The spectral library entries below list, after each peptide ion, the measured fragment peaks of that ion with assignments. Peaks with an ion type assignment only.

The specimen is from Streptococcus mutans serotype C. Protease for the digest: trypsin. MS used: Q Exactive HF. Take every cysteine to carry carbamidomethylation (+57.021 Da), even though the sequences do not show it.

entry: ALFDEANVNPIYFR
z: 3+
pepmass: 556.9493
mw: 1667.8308
peak_list:
- {mz: 120.0807, intensity: 0.695, assignment: "immonium F"}
- {mz: 136.0754, intensity: 0.278, assignment: "immonium Y"}
- {mz: 157.1332, intensity: 0.503, assignment: "a2+"}
- {mz: 158.0923, intensity: 0.051, assignment: "y1-NH3+"}
- {mz: 175.1186, intensity: 0.298, assignment: "y1+"}
- {mz: 183.1489, intensity: 0.120, assignment: "int(PI-CO)"}
- {mz: 185.1287, intensity: 0.177, assignment: "b2+"}
- {mz: 186.0866, intensity: 0.055, assignment: "int(AN)"}
- {mz: 211.1429, intensity: 0.058, assignment: "int(PI)"}
- {mz: 214.1196, intensity: 0.046, assignment: "int(NV)"}
- {mz: 235.1063, intensity: 0.123, assignment: "int(FD-CO)"}
- {mz: 245.0769, intensity: 0.102, assignment: "int(DE)"}
- {mz: 263.1022, intensity: 0.177, assignment: "int(FD)"}
- {mz: 283.1427, intensity: 0.047, assignment: "int(YF-CO)"}
- {mz: 311.1372, intensity: 0.035, assignment: "int(YF)"}
- {mz: 316.1154, intensity: 0.054, assignment: "int(DEA)"}
- {mz: 322.1864, intensity: 0.059, assignment: "y2+"}
- {mz: 348.1961, intensity: 0.099, assignment: "y5++"}
- {mz: 392.1432, intensity: 0.038, assignment: "int(FDE)"}
- {mz: 463.1791, intensity: 0.038, assignment: "int(FDEA)"}
- {mz: 468.2208, intensity: 0.043, assignment: "y3-NH3+"}
- {mz: 485.2495, intensity: 0.373, assignment: "y3+"}
- {mz: 598.3282, intensity: 0.145, assignment: "y4+"}
- {mz: 695.3852, intensity: 1.000, assignment: "y5+"}
- {mz: 809.4264, intensity: 0.333, assignment: "y6+"}
- {mz: 908.4863, intensity: 0.047, assignment: "y7+"}
- {mz: 1022.5413, intensity: 0.095, assignment: "y8+"}
Reliability: 99%

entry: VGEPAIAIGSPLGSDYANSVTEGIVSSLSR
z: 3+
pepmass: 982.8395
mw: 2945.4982
peak_list:
- {mz: 211.1434, intensity: 0.103, assignment: "int(PL)"}
- {mz: 258.1434, intensity: 0.075, assignment: "a3+"}
- {mz: 262.1494, intensity: 0.085, assignment: "y2+"}
- {mz: 268.1647, intensity: 0.078, assignment: "int(PLG)"}
- {mz: 282.1807, intensity: 0.093, assignment: "int(PAI)"}
- {mz: 286.1403, intensity: 0.076, assignment: "b3+"}
- {mz: 353.2193, intensity: 0.108, assignment: "int(PAIA)"}
- {mz: 375.2337, intensity: 0.085, assignment: "y3+"}
- {mz: 454.2274, intensity: 0.117, assignment: "b5+"}
- {mz: 462.2658, intensity: 0.533, assignment: "y4+"}
- {mz: 466.3022, intensity: 0.087, assignment: "int(PAIAI)"}
- {mz: 470.2232, intensity: 0.112, assignment: "int(PLGSD)"}
- {mz: 549.2973, intensity: 0.457, assignment: "y5+"}
- {mz: 567.3077, intensity: 0.122, assignment: "b6+"}
- {mz: 638.3489, intensity: 0.381, assignment: "b7+"}
- {mz: 648.3680, intensity: 0.528, assignment: "y6+"}
- {mz: 751.4298, intensity: 0.232, assignment: "b8+"}
- {mz: 818.4742, intensity: 0.653, assignment: "y8+"}
- {mz: 895.4825, intensity: 0.086, assignment: "b10+"}
- {mz: 947.5095, intensity: 0.291, assignment: "y9+"}
- {mz: 1048.5610, intensity: 1.000, assignment: "y10+"}
- {mz: 1147.6168, intensity: 0.266, assignment: "y11+"}
- {mz: 1348.6823, intensity: 0.273, assignment: "y13+"}
- {mz: 1419.7269, intensity: 0.092, assignment: "y14+"}
- {mz: 1420.7274, intensity: 0.100, assignment: "y14+ isotope"}
Reliability: 99%